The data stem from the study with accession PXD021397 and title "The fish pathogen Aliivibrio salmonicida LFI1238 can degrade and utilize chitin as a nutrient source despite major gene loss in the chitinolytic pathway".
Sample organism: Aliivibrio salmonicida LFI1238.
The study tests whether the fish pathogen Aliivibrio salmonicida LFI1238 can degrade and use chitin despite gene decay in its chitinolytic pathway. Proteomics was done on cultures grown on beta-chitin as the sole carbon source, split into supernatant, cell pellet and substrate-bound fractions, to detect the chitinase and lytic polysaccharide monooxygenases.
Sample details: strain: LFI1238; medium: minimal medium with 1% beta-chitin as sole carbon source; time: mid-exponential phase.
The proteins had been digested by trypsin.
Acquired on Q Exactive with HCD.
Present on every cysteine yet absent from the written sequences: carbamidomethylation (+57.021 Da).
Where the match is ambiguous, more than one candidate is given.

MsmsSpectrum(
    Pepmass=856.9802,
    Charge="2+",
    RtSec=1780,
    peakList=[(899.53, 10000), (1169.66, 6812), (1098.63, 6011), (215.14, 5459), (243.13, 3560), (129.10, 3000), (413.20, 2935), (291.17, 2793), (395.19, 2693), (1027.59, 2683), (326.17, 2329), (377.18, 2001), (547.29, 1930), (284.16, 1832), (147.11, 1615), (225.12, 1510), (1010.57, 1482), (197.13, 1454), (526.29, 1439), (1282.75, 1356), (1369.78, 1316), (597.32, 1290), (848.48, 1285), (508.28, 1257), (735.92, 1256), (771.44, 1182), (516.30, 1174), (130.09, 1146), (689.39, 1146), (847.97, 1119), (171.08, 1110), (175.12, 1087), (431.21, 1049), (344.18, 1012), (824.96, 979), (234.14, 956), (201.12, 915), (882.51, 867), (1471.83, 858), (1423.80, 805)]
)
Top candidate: ELTSLAAQPIRLEGSK
How sure: 0.99
Modified residues: none; Calculated monoisotopic mass: 1711.9468 Da; Share of listed intensity explained: 78%; Protein match: Toluene tolerance protein Ttg2 (VSAL_I0508, B6EMB2); Order not shown by the fragments: E1-L2, P9-I10, R11-E13
Fragment assignments: y8+ at 899.53, y11+ at 1169.66, y10+ at 1098.63, a2+ at 215.14, b2+ at 243.13, y1-H2O+ at 129.10, b4-H2O+ at 413.20, y3+ at 291.17, y9+ at 1027.59, b3-H2O+ at 326.17, y1+ at 147.11, b2-H2O+ at 225.12, y9-NH3+ at 1010.57, b5-H2O+ at 526.29, y12+ at 1282.75, y13+ at 1369.78, b6-H2O+ at 597.32, prec-H2O++ iso1 at 848.48, y14++ at 735.92, y1-NH3+ at 130.09, y6+ at 689.39, prec-H2O++ at 847.97, b4+ at 431.21, b3+ at 344.18, y2+ at 234.14, internal SL at 201.12, y8-NH3+ at 882.51